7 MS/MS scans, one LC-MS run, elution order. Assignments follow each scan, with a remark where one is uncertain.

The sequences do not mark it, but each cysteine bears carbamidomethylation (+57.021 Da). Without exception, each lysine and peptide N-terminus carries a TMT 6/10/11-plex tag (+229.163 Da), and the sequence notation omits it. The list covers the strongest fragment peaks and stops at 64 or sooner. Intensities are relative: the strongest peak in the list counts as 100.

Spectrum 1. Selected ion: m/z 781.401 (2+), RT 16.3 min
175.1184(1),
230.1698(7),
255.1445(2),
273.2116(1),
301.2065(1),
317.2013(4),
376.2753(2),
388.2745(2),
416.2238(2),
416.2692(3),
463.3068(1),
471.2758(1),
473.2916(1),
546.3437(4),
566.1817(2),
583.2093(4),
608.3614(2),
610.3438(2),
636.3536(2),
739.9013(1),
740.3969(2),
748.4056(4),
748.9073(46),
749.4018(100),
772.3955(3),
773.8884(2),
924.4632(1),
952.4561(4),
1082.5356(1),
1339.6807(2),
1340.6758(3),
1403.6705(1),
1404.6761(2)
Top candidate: SVGYNSDM[+15.9949]SK
Est. probability: 90%
Fragment assignments: 230.1698 [whole tag] | 317.2013 [b1] | 376.2753 [y1] | 388.2745 [a2] | 416.2692 [b2] | 463.3068 [y2] | 473.2916 [b3] | 546.3437 [y3-CH4SO] | 608.3614 [a4] | 610.3438 [y3] | 636.3536 [b4] | 748.4056 [y5-CH4SO] | 749.4018 [prec-CH4SO^2] | 772.3955 [prec-H2O^2] | 924.4632 [a7] | 952.4561 [b7] | 1082.5356 [y8-CH4SO]

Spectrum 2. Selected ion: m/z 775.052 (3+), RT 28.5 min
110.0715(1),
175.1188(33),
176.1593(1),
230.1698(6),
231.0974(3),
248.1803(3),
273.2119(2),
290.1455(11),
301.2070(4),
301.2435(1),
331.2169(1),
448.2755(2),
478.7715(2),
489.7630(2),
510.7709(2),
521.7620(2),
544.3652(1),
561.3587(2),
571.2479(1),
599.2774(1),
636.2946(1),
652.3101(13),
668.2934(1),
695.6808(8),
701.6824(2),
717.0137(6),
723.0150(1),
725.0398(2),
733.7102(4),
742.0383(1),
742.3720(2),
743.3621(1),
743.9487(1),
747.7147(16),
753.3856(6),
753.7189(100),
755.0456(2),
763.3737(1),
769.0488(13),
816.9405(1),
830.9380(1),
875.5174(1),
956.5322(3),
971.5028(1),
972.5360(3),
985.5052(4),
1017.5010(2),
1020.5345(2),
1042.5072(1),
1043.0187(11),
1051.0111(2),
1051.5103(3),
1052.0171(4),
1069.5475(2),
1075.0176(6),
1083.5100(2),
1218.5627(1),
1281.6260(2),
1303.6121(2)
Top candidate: AFISSGYNPDKPM[+15.9949]EDR + a sodium ion in place of a proton (+21.982 Da) (site open)
Est. probability: 90%
Fragment assignments: 175.1188 [y1] | 230.1698 [whole tag] | 273.2119 [a1] | 290.1455 [y2] | 301.2070 [b1] | 448.2755 [b2] | 478.7715 [y6-CH4SO^2] | 510.7709 [y6^2] | 561.3587 [b3] | 599.2774 [y5-CH4SO] | 753.7189 [prec-CH4SO^3] | 769.0488 [prec-H2O^3] | 830.9380 [b11^2] | 956.5322 [y6-CH4SO] | 1017.5010 [b14^2] | 1020.5345 [y6] | 1069.5475 [b8] | 1075.0176 [b15^2] | 1303.6121 [b10]

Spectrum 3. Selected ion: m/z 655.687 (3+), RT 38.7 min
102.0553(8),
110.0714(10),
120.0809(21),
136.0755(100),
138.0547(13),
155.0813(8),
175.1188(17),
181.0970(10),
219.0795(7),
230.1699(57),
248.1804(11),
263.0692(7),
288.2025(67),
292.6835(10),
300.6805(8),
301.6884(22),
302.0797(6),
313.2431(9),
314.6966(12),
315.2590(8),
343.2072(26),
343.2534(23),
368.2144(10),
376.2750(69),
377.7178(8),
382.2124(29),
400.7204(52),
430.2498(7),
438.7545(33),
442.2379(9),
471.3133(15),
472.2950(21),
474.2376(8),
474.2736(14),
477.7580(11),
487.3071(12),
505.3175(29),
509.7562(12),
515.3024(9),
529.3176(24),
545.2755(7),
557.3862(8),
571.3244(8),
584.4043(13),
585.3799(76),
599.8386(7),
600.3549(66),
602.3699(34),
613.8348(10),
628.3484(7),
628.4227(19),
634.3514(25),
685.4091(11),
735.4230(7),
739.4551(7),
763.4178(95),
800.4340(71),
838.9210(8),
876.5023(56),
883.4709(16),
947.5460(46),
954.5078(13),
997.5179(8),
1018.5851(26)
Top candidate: IQEYLAAM[+15.9949]DT[-18.0106]PEK
Est. probability: 85%
Fragment assignments: 102.0553 [immonium E] | 136.0755 [immonium Y] | 181.0970 [internal T[-18.0106]P] | 219.0795 [internal AM[+15.9949]] | 230.1699 [whole tag] | 263.0692 [internal M[+15.9949]D] | 292.6835 [y3-H2O^2] | 301.6884 [y3^2] | 315.2590 [a1] | 343.2072 [y4^2] | 343.2534 [b1] | 376.2750 [y1] | 400.7204 [y5^2] | 442.2379 [y6-CH4SO^2] | 471.3133 [b2] | 474.2376 [y6^2] | 477.7580 [y7-CH4SO^2] | 487.3071 [y2-H2O] | 505.3175 [y2] | 509.7562 [y7^2] | 545.2755 [y8^2] | 600.3549 [b3] | 602.3699 [y3] | 634.3514 [prec-CH4SO^3] | 685.4091 [y4] | 735.4230 [a4] | 763.4178 [b4] | 800.4340 [y5] | 876.5023 [b5] | 883.4709 [y6-CH4SO] | 947.5460 [b6] | 954.5078 [y7-CH4SO] | 1018.5851 [b7]

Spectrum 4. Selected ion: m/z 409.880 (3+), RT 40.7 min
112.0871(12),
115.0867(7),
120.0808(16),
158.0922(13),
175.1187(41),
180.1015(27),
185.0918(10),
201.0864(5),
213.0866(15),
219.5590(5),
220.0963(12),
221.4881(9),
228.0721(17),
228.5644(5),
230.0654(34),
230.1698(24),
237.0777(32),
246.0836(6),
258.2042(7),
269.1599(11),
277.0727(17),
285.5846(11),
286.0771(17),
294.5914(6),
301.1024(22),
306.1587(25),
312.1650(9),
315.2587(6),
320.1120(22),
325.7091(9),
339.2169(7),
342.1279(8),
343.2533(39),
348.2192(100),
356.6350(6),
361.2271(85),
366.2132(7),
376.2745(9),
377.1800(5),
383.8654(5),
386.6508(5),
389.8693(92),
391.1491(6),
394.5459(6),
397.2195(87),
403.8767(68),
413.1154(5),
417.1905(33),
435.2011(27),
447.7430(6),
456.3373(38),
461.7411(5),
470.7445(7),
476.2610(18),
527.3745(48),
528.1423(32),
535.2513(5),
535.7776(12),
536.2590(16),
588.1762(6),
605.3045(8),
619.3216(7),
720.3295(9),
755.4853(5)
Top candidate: LIAIDEMR and a calcium ion in place of two protons (+37.947 Da), position not fixed by the fragments
Est. probability: 90%
Fragment assignments: 112.0871 [immonium R-NH3] | 158.0922 [y1-NH3] | 175.1187 [y1] | 230.1698 [whole tag] | 285.5846 [y4-H2O^2] | 286.0771 [y4-NH3^2] | 294.5914 [y4^2] | 306.1587 [y2] | 315.2587 [a1] | 342.1279 [y5-H2O^2] | 343.2533 [b1] | 386.6508 [y6^2] | 403.8767 [prec-H2O^3] | 417.1905 [y3-H2O] | 435.2011 [y3] | 456.3373 [b2] | 527.3745 [b3] | 588.1762 [y4]

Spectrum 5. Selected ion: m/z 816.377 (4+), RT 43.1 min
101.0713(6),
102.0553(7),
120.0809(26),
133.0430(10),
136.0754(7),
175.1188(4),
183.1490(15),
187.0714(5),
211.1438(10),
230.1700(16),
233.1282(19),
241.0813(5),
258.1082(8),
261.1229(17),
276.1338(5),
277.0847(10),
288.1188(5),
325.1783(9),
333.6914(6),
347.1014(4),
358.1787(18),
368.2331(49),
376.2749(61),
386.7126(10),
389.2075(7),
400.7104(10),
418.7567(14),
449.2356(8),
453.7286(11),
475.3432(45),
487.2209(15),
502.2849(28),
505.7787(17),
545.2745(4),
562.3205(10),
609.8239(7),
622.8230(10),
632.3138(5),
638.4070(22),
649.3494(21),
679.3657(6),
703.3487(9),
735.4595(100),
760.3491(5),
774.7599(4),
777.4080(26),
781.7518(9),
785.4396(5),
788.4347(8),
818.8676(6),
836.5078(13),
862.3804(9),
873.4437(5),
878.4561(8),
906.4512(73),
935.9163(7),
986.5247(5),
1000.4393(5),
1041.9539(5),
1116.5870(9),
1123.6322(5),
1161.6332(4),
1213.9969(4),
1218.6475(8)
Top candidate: GSQFQEPLM[+15.9949]EFSGACSGCGETPYVK and a sodium ion in place of a proton (+21.982 Da), position not fixed by the fragments
Est. probability: 90%
Fragment assignments: 101.0713 [immonium Q] | 102.0553 [immonium E] | 120.0809 [immonium F] | 133.0430 [immonium C(cam)] | 136.0754 [immonium Y] | 183.1490 [internal PL-CO] | 211.1438 [internal PL] | 230.1700 [whole tag] | 233.1282 [internal PY-CO] | 258.1082 [internal QE] | 261.1229 [internal PY] | 276.1338 [internal QF] | 277.0847 [internal M[+15.9949]E] | 358.1787 [internal PLM[+15.9949]] | 368.2331 [y4^2] | 376.2749 [y1] | 418.7567 [y5^2] | 475.3432 [y2] | 487.2209 [internal EPLM[+15.9949]] | 502.2849 [b3] | 638.4070 [y3] | 649.3494 [b4] | 735.4595 [y4] | 777.4080 [b5] | 818.8676 [y13^2] | 836.5078 [y5] | 862.3804 [y14^2] | 878.4561 [a6] | 906.4512 [b6] | 935.9163 [y15^2] | 1000.4393 [y16^2] | 1116.5870 [b8]

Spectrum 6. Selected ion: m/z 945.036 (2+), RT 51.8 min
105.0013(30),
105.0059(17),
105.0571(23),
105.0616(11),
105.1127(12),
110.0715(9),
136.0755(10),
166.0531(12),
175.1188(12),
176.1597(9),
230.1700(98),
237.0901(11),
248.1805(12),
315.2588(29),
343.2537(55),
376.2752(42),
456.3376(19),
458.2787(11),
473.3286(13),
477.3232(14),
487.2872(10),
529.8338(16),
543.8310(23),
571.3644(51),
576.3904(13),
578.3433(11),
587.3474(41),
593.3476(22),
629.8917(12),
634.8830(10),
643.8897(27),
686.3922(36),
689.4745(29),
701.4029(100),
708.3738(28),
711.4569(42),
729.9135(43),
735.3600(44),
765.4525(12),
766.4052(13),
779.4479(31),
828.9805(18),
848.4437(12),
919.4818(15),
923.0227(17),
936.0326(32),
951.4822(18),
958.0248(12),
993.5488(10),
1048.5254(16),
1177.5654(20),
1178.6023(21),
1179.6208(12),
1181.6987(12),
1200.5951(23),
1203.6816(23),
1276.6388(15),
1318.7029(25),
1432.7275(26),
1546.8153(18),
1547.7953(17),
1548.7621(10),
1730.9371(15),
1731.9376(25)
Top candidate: IIDDYTIDIVTK, carrying a sodium ion in place of a proton (+21.982 Da) at an undetermined site
Est. probability: 90%
Fragment assignments: 136.0755 [immonium Y] | 230.1700 [whole tag] | 315.2588 [a1] | 343.2537 [b1] | 376.2752 [y1] | 456.3376 [b2] | 477.3232 [y2] | 571.3644 [b3] | 576.3904 [y3] | 686.3922 [b4] | 689.4745 [y4] | 936.0326 [prec-H2O^2] | 1200.5951 [b8] | 1203.6816 [y8] | 1318.7029 [y9] | 1546.8153 [y11]

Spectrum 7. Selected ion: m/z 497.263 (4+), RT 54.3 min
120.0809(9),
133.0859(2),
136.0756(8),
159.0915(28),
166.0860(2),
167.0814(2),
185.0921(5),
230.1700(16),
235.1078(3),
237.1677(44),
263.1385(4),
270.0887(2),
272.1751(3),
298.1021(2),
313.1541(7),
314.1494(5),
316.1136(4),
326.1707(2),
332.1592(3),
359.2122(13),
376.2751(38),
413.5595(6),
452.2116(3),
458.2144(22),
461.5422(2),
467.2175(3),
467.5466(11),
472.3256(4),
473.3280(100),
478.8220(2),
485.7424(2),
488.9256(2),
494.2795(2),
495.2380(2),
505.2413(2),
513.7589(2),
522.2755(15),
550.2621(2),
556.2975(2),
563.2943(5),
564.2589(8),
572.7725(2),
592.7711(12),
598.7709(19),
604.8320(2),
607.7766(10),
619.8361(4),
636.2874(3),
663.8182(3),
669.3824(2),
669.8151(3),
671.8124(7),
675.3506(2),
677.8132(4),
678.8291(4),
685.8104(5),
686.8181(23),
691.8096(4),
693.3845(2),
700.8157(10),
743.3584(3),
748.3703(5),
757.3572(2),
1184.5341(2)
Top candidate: none found

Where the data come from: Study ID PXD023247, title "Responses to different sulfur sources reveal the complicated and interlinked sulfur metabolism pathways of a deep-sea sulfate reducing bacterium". The specimen is from Oceanidesulfovibrio marinus. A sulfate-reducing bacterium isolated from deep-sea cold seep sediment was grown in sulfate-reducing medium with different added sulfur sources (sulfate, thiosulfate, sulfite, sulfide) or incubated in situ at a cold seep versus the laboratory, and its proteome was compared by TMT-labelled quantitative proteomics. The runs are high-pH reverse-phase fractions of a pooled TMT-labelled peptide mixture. Conditions of this sample: run type: fraction series; strain: CS1; material: cells. Enzyme used for proteolysis: trypsin. These are HCD spectra acquired on Q Exactive Plus.